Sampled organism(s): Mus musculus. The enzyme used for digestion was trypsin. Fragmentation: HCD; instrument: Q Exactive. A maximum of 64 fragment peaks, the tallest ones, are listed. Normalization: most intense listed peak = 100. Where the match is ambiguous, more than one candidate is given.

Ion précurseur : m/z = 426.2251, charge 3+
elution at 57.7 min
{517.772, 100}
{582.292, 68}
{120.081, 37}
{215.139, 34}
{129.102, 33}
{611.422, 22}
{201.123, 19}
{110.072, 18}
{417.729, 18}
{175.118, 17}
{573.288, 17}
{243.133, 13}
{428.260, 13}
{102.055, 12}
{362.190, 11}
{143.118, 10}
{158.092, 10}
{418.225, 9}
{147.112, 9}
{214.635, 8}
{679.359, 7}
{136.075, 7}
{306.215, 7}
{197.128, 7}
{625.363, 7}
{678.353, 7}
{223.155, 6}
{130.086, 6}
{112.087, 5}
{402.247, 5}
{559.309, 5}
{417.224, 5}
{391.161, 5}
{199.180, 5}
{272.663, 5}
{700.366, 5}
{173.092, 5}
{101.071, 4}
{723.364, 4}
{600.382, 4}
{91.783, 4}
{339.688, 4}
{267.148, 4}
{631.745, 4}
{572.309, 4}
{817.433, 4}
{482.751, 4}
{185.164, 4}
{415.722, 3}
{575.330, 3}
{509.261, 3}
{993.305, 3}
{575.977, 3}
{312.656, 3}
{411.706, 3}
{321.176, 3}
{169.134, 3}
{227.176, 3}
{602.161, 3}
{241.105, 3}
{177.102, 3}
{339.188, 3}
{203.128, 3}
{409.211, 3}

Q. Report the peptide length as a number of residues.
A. 10 amino acid residues.

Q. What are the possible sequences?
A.
1) LEAERFENLR (prob. 99%)

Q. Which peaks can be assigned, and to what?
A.
ion	m/z
y1	175.118
y3	402.247
y5	678.353
y6^2	417.729
y8^2	517.772
y9^2	582.292
b2	243.133
y1-NH3	158.092
y6-NH3	817.433
y6-NH3^2	409.211
y8-NH3^2	509.261
y9-H2O^2	573.288
a2	215.139
int FEN	391.161
imm E	102.055
imm R-NH3	112.087
imm F	120.081

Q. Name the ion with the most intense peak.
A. The peak at m/z 517.772 belongs to y8^2, i.e. the last 8 residues (AERFENLR), charge 2+.

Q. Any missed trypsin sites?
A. The chain stayed uncut after R5, which makes 1.

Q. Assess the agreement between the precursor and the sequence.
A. With a calculated m/z of 426.2263, the error comes to -2.9 ppm.

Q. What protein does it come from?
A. Serine--tRNA ligase, cytoplasmic (Sars1, P26638), residues 124 to 133.